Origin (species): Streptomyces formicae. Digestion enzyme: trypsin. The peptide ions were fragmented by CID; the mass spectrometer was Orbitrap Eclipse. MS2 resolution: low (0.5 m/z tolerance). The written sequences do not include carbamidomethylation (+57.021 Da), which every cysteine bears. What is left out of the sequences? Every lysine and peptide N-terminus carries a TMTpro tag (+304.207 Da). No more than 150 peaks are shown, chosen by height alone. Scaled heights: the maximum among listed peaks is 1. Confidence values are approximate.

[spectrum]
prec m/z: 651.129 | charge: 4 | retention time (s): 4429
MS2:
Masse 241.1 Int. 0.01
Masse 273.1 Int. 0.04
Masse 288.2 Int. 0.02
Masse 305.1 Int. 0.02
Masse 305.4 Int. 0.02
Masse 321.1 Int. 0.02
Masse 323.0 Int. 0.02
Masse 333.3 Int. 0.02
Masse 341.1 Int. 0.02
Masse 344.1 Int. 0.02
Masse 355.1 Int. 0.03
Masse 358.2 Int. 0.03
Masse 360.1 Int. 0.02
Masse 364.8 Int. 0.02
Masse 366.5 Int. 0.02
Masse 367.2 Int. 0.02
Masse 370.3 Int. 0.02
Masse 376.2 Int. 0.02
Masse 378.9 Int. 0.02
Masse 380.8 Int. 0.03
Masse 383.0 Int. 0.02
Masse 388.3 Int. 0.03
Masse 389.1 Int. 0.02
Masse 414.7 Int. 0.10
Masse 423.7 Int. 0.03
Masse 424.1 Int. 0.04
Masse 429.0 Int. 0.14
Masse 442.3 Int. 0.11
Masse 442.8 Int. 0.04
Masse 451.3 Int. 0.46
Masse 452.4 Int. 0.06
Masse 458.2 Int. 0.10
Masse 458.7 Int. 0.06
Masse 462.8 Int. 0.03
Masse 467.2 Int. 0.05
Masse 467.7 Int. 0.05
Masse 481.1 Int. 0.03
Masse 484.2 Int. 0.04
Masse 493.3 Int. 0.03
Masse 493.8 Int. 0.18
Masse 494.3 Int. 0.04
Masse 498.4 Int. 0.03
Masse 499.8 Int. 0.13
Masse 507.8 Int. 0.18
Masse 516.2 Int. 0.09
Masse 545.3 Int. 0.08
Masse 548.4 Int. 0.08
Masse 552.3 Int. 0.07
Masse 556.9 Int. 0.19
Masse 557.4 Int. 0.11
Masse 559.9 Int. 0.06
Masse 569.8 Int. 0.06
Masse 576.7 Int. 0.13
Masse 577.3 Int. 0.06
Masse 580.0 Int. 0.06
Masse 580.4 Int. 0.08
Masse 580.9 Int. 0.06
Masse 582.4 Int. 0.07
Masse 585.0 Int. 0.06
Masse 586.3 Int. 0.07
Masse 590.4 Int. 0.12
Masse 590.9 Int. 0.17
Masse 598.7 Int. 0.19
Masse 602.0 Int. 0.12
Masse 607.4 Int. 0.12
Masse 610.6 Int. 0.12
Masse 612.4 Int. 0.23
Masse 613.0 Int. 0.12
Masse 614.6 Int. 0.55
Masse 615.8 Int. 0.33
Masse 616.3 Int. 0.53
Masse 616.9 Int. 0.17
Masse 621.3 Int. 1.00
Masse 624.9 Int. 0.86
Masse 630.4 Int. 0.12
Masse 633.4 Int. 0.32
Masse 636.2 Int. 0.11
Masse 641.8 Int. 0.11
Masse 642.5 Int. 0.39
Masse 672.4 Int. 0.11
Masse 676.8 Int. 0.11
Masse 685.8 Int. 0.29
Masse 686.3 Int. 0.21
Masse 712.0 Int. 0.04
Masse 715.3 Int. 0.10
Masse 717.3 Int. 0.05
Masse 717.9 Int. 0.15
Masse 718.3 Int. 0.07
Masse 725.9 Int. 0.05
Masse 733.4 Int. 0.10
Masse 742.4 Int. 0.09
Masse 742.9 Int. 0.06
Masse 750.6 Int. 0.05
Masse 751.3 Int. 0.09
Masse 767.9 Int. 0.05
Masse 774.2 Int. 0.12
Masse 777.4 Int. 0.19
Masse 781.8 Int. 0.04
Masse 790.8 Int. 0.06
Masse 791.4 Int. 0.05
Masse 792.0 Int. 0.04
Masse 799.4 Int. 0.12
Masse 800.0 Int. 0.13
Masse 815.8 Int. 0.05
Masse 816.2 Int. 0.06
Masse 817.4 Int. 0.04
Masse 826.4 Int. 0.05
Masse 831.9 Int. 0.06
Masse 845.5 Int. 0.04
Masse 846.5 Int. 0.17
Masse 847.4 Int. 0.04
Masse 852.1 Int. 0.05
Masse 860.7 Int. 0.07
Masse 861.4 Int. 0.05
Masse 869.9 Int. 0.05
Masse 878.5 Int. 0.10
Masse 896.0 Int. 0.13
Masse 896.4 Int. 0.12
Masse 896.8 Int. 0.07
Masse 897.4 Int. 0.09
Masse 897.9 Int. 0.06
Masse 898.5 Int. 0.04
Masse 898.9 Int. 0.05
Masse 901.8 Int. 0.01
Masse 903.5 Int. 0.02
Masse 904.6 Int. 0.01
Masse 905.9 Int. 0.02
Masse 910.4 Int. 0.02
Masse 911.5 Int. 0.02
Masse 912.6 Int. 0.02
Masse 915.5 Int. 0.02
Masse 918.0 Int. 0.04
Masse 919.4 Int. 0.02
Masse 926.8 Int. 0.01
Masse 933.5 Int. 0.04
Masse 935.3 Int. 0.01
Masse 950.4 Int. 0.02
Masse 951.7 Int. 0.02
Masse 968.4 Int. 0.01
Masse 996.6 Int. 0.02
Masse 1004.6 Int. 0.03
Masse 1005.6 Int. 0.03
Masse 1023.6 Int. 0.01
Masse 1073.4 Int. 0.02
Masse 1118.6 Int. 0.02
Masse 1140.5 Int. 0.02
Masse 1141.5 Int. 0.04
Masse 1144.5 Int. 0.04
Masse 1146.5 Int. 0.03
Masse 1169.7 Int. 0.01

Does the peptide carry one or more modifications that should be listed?
No, there is none to report.

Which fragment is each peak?
621.3 [y5^2]; 616.3 [b9^2]; 451.3 [y1]; 493.8 [b7-H2O^2]; 846.5 [b5]; 499.8 [y3^2]; 799.4 [y8^2]; 607.4 [b9-H2O^2]; 442.3 [y2^2]; 733.4 [b4]; 878.5 [y10^2]; 742.4 [y7^2]; 452.4 [y1 iso1]; 847.4 [b5 iso1]; 933.5 [b6]; 1004.6 [b7]; 1118.6 [b8]

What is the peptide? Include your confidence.
IDVTISANLEENDKK (prob. 0.99)

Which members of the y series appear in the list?
y1, y2, y3, y5, y7, y8 and y10.

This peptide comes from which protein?
Oligopeptide ABC transporter, periplasmic oligopeptide-binding protein OppA (KY5_5630, A0A291QGG7), residues 273 to 287.

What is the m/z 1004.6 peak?
Ion b7 is the peak at m/z 1004.6: the first 7 residues (IDVTISA), charge 1+.

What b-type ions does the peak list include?
b4, b5, b6, b7, b8 and b9.